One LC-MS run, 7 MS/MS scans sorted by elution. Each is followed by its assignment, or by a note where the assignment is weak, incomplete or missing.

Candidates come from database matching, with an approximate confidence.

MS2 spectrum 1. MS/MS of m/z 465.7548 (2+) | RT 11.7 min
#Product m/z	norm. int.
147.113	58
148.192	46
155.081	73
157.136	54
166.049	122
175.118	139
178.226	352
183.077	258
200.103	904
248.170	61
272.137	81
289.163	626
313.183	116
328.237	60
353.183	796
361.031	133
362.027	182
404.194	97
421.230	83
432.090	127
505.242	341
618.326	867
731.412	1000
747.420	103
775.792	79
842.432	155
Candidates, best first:
1. AQILTDNR (99%)
Modified residues: none
Molecular formula: C38H67N13O14
Matched intensity: 68%
Observed mass: 929.495 Da
Order not shown by the fragments: A1-Q2
Assigned peaks: 731.412 -> y6; 200.103 -> b2; 618.326 -> y5; 289.163 -> y2; 505.242 -> y4; 183.077 -> b2-17; 842.432 -> y7-17; 175.118 -> y1; 313.183 -> b3; 404.194 -> y3; 421.230 -> y7-18^2; 272.137 -> y2-17

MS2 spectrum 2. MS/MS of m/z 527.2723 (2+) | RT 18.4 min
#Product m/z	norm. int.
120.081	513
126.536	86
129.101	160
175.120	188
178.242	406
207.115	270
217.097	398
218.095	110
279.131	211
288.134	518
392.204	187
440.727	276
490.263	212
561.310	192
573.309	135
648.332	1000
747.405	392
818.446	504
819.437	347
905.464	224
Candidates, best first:
1. FSAVSASEVR at M+1 (90%)
Modified residues: none
Molecular formula: C45H73N13O16
Matched intensity: 70%
Observed mass: 1052.530 Da (M+1 peak)
Order not shown by the fragments: S7-V9
Assigned peaks: 648.332 -> y6; 288.134 -> b3-18; 120.081 -> Imm-F; 818.446 -> y8; 217.097 -> b2-18; 747.405 -> y7; 207.115 -> a2; 905.464 -> y9; 490.263 -> y4; 561.310 -> y5; 175.120 -> y1

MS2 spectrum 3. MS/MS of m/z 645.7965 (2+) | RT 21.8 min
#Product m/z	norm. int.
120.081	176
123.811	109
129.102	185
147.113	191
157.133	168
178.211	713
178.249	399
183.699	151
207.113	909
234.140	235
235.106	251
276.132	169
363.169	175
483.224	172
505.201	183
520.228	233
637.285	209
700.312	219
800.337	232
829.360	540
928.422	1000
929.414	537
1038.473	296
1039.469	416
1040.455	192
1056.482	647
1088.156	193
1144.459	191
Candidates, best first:
1. SFQVEEEVSSK with a sodium ion in place of a proton (+21.982 Da) (unlocalised) (90%)
Observed mass: 1289.578 Da
Assigned peaks: 928.422 -> y8; 207.113 -> a2; 1056.482 -> y9; 829.360 -> y7; 1039.469 -> y9-17; 1038.473 -> y9-18; 235.106 -> b2; 520.228 -> y9-17^2; 700.312 -> y6; 637.285 -> parent-17^2; 147.113 -> y1; 1144.459 -> b10; 129.102 -> y1-18; 120.081 -> Imm-F; 363.169 -> b3; 276.132 -> internal FQ

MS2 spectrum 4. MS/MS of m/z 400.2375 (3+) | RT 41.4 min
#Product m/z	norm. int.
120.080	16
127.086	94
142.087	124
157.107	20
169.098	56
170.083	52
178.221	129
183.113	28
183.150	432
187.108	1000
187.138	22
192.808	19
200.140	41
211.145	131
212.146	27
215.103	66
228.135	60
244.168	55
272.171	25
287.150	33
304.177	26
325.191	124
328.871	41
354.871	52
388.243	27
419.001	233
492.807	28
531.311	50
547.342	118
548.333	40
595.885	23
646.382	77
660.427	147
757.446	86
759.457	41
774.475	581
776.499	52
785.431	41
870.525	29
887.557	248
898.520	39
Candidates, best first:
1. DVPLNLFRPK (99%)
Modified residues: none
Molecular formula: C56H91N15O14
Matched intensity: 71%
Observed mass: 1197.691 Da
Order not shown by the fragments: D1-V2, F7-R8, P9-K10
Assigned peaks: 187.108 -> a2; 774.475 -> y6; 183.150 -> internal PL-28; 887.557 -> y7; 660.427 -> y5; 211.145 -> internal PL; 325.191 -> internal PLN; 547.342 -> y4; 757.446 -> y6-17; 215.103 -> b2; 228.135 -> internal LN; 244.168 -> y2; 531.311 -> internal NLFR; 200.140 -> internal LN-28; 870.525 -> y7-17; 492.807 -> y8^2; 120.080 -> Imm-F

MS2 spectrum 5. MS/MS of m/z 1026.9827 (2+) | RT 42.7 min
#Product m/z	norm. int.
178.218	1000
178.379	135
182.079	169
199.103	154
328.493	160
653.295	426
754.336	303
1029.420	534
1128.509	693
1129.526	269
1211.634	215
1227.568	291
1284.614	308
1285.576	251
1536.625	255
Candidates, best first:
1. SVDDHVTSGMVVGLGTGSTAY (90%)
Modified residues: none
Molecular formula: C86H137N23O33S
Matched intensity: 53%
Observed mass: 2051.951 Da
Order not shown by the fragments: S1-V6, S8-M10, L14-A20
Assigned peaks: 1128.509 -> b11; 1029.420 -> b10; 653.295 -> b6; 1284.614 -> b13; 754.336 -> b7; 1227.568 -> b12; 182.079 -> y1

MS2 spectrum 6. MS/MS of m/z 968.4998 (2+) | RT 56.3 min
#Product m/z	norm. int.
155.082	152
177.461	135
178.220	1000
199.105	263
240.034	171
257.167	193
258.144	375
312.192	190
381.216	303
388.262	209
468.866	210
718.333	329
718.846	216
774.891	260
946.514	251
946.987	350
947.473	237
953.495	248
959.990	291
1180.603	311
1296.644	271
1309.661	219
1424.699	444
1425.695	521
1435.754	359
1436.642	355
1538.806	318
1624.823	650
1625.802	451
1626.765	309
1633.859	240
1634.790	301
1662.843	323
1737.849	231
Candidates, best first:
1. TPISIDEVESVENILQK plus a sodium ion in place of a proton (+21.982 Da), site not determined (40%)
Observed mass: 1934.985 Da
Assigned peaks: 1624.823 -> y14; 1425.695 -> y12 iso1; 1424.699 -> y12; 258.144 -> y2-17; 1180.603 -> y10; 381.216 -> b4-18; 959.990 -> parent-17^2; 199.105 -> b2; 1309.661 -> y11; 388.262 -> y3; 312.192 -> b3

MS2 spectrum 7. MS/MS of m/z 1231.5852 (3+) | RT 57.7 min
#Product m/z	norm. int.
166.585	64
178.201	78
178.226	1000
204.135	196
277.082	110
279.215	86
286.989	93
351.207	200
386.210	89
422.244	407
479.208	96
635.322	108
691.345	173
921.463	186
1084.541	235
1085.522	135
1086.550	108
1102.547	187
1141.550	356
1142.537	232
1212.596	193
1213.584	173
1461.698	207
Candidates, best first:
1. LSGQLTDATTNPSLVAAAAEM(ox)EEYAGYVDDAVAFGK at M+1 (90%)
Modified residues: oxidation on M21
Molecular formula: C160H247N39O59S
Matched intensity: 46%
Observed mass: 3691.734 Da (M+1 peak)
Order not shown by the fragments: L1-Q4, L5-N11, P12-Y24, V28-V32, G35-K36
Assigned peaks: 422.244 -> y4; 1141.550 -> y11; 1084.541 -> y10; 351.207 -> y3; 204.135 -> y2; 1212.596 -> y12; 1102.547 -> b11; 921.463 -> y9; 1085.522 -> b11-17; 386.210 -> b4

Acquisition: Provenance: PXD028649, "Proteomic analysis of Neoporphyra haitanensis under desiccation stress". The biological source of the sample is Pyropia haitanensis. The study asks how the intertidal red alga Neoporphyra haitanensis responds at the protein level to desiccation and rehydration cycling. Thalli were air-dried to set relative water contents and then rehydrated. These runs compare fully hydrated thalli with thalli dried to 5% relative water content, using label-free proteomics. The sample: material: thalli; treatment: hydrated (control). Digest: trypsin. Setup: Orbitrap Fusion Lumos, HCD.